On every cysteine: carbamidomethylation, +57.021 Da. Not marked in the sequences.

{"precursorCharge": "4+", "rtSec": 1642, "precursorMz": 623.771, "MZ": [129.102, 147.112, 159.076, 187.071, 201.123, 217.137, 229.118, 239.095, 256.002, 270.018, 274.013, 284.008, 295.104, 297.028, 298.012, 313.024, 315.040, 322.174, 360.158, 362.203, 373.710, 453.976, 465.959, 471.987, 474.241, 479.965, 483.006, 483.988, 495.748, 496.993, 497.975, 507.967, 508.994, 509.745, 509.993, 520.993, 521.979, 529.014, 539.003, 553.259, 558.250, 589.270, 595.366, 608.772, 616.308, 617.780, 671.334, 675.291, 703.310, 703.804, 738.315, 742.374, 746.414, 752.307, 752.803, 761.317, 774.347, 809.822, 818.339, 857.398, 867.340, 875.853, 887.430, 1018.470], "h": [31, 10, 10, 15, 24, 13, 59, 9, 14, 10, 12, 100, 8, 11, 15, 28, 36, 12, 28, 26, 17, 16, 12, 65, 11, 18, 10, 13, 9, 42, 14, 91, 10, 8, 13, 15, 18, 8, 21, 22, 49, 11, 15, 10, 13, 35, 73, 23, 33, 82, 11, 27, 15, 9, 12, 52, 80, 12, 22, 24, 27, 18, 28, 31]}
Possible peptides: {"KQGEDLADNDGDEDEDIRDSGAK": "99%"}
Molecular formula: C97H154N30O47 | Neutral mass: 2491.055 Da | Residues whose order the peaks leave open: K1-D5, E15-D16, I17-D19, S20-A22
Annotation: 129.102 y1-H2O, 147.112 y1, 201.123 y2-NH3, 362.203 y4, 373.710 y7++, 495.748 y9++, 553.259 y10++, 558.250 b5, 608.772 y11-H2O++, 616.308 y6-NH3, 617.780 y11++, 671.334 b6, 675.291 y12++, 703.804 y13++, 742.374 b7, 746.414 y7, 752.307 y14-H2O++, 752.803 y14-NH3++, 761.317 y14++, 809.822 y15-NH3++, 818.339 y15++, 857.398 b8, 867.340 y16-NH3++, 875.853 y16++

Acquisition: Sample source (organism): Homo sapiens. The digesting enzyme was trypsin. The method of fragmentation was HCD.